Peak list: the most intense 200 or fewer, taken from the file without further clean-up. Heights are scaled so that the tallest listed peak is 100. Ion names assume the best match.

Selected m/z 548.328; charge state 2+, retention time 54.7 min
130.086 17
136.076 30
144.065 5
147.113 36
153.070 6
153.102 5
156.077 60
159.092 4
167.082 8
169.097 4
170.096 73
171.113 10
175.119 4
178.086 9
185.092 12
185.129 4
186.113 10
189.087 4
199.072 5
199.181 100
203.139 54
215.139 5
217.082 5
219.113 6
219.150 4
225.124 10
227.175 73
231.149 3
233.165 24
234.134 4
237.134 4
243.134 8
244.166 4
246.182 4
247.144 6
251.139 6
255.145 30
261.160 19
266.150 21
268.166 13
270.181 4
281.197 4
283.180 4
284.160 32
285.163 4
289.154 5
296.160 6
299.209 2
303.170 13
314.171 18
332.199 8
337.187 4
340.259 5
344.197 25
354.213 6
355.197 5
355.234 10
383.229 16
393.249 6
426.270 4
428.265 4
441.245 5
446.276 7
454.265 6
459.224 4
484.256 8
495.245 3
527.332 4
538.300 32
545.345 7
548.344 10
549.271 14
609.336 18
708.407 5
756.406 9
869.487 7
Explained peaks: 156.08 [y1], 255.15 [y2], 354.21 [y3], 441.25 [y4], 538.30 [y5], 609.34 [y6], 756.41 [y7], 869.49 [y8], 227.18 [b2], 340.26 [b3], 237.13 [y2-H2O], 199.18 [a2], 266.15 [int PSV-H2O], 284.16 [int PSV], 332.20 [int LFA], 355.20 [int APSV], 383.23 [int PSVV], 285.16 [int PSV isotope]
Interpretation: LLLFAPSVVH
Match confidence: high, 90%
Modifications: none; Calculated mass: 1094.6488 Da; Explained intensity: 42%; Bond coverage: 8 of 9; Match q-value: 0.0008; Protein's organism: Equus caballus; Residues whose order the peaks leave open: none

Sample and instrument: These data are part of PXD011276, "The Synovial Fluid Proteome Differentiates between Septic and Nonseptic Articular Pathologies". The sample was taken from Equus caballus. Sample conditions: material: synovial fluid; health: healthy; collection: post mortem, abattoir; extract: ProteoMiner low-abundance protein enrichment, on-bead tryptic digest. Protease for the digest: trypsin. These spectra were measured on Q Exactive.